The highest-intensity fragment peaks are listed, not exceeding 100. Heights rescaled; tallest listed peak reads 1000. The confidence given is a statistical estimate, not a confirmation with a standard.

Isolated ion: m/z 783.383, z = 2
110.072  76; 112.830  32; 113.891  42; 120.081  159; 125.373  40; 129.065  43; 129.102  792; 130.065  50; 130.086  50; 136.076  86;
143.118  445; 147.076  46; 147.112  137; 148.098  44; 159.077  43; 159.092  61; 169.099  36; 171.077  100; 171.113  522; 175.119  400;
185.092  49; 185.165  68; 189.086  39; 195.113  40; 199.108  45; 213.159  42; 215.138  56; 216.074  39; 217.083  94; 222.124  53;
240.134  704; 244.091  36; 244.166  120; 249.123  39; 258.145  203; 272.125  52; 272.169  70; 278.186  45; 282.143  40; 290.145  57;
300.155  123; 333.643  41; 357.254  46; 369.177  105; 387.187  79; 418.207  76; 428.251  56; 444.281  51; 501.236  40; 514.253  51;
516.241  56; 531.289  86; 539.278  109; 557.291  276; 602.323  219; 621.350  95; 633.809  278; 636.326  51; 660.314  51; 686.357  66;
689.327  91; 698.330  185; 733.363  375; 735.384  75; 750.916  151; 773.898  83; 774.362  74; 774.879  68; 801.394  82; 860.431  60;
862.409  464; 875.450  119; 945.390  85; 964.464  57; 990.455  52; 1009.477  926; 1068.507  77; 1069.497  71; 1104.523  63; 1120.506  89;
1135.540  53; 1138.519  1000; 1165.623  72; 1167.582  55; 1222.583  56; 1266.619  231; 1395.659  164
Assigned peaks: 175.119 (y1 +R); 290.145 (y2 +D); 418.207 (y3 +Q); 531.289 (y4 +L); 602.323 (y5 +A); 733.363 (y6 +M); 862.409 (y7 +E); 1009.477 (y8 +F); 1138.519 (y9 +E); 1266.619 (y10 +K); 633.809 (y10++); 1395.659 (y11 +E); 698.330 (y11++); 171.113 (b2 +AV); 300.155 (b3 +E); 428.251 (b4 +K); 557.291 (b5 +E); 1120.506 (y9-H2O); 689.327 (y11-H2O++); 282.143 (b3-H2O); 539.278 (b5-H2O); 686.357 (b6-H2O); 143.118 (a2); 774.879 (p-NH3++); 240.134 (internal EK-H2O); 244.091 (internal QD); 258.145 (internal EK); 369.177 (internal EKE-H2O); 387.187 (internal EKE); 120.081 (F immonium)
Shortlist:
  AVEKEFEMALQDR	confident
Chemical formula: C67H108N18O23S | Theoretical neutral mass: 1564.7555 Da | Bonds covered: 11 of 12 | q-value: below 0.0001 | Observed mass: 1564.751 Da | Order not shown by the fragments: A1-V2

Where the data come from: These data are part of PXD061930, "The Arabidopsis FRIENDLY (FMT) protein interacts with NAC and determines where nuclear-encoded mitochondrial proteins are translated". The sample under study is from Arabidopsis thaliana. Sample conditions: material: seedlings; time: 8 days growth, 6 h biotin labelling; medium: liquid medium; extract: streptavidin-purified biotinylated proteins, on-bead trypsin digest. Protein cleavage by trypsin. Instrument for these spectra: Q Exactive Plus.